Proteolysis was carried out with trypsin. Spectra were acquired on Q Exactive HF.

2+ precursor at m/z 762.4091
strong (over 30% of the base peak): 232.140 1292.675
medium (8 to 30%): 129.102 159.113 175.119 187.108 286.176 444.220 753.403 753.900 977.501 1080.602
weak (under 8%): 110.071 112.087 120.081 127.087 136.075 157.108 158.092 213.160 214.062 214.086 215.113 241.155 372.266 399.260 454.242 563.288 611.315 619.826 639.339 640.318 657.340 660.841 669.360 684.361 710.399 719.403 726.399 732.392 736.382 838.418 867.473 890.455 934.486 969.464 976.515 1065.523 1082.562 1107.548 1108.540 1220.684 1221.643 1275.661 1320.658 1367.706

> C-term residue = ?
Arginine [R].

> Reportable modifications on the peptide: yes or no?
None.

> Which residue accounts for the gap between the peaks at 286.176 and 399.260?
The spacing comes out at 113.084. That corresponds to leucine or isoleucine (L/I), residue mass 113.084.

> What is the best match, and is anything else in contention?
SVVLMSHLGRPDGR
Estimated probability: 99%

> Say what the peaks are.
110.071 -> imm H; 112.087 -> imm R-NH3; 157.108 -> y1-H2O; 158.092 -> y1-NH3; 159.113 -> a2; 175.119 -> y1; 187.108 -> b2; 213.160 -> int(VL); 215.113 -> y2-NH3; 232.140 -> y2; 286.176 -> b3; 399.260 -> b4; 444.220 -> y4; 454.242 -> y8^2; 563.288 -> y10^2; 611.315 -> y11-NH3^2; 619.826 -> y11^2; 639.339 -> y6-H2O; 640.318 -> y6-NH3; 657.340 -> y6; 660.841 -> y12-NH3^2; 669.360 -> y12^2; 736.382 -> b7-H2O; 753.403 -> precursor-H2O^2; 753.900 -> precursor-NH3^2; 867.473 -> b8; 890.455 -> y8-NH3; 976.515 -> y9-H2O; 977.501 -> y9-NH3; 1080.602 -> b10; 1107.548 -> y10-H2O; 1108.540 -> y10-NH3; 1275.661 -> b12-NH3; 1292.675 -> b12

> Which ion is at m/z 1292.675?
Ion b12 is the peak at m/z 1292.675: the first 12 residues (SVVLMSHLGRPD), charge 1+.

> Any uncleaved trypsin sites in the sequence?
Zero missed sites.

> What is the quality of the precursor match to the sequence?
The mass error is -0.1 ppm, as the calculated m/z is 762.4092.

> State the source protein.
Phosphoglycerate kinase (DPMN_103136, A0A9D4H9A4), residues 56 to 69.